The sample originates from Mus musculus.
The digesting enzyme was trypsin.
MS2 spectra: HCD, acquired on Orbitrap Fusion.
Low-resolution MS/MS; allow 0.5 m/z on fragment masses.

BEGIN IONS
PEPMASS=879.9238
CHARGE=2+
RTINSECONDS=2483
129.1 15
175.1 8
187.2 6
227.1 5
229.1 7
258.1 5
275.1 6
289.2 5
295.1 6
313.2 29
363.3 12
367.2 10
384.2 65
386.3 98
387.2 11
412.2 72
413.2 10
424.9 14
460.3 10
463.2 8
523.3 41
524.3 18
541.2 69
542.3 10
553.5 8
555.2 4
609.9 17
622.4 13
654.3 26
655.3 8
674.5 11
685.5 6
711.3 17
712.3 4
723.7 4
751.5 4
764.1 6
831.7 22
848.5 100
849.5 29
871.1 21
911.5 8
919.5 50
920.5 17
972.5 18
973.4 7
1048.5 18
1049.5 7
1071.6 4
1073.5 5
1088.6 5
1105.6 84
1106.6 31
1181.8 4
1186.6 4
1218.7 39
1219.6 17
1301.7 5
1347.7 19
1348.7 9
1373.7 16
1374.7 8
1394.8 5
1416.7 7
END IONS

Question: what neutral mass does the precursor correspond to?
(m/z − 1.00728) × 2 = 1757.833 Da.

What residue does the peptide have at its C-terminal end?
Arginine (R)

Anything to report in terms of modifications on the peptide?
Yes. To report: cyclisation to pyroglutamate on the N-terminus.

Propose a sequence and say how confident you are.
[Gln->pyro-Glu]-QSNVELGEAPEVHPGGR (confidence 99%)

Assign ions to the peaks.
ion	m/z
y1+	175.1
y3+	289.2
b3-H2O+	295.1
b3+	313.2
a4+	384.2
y4+	386.3
y4+ isotope	387.2
b4+	412.2
b4+ isotope	413.2
y8++	424.9
y9++	460.3
y5+	523.3
b5+	541.2
b5+ isotope	542.3
y11++	553.5
y12++	609.9
y6+	622.4
b6+	654.3
b6+ isotope	655.3
y13++	674.5
b7+	711.3
b7+ isotope	712.3
y7+	751.5
y8+	848.5
y8+ isotope	849.5
prec-H2O++	871.1
b9+	911.5
y9+	919.5
y9+ isotope	920.5
y10+	1048.5
y10+ isotope	1049.5
y11-NH3+	1088.6
y11+	1105.6
y11+ isotope	1106.6
y12+	1218.7
y13+	1347.7
y13+ isotope	1348.7
b13+	1373.7
b13+ isotope	1374.7

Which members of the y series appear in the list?
y1, y3, y4, y5, y6, y7, y8, y9, y10, y11, y12 and y13.

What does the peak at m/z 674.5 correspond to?
That peak, m/z 674.5, is y13++: the last 13 residues (ELGEAPEVHPGGR), charge 2+.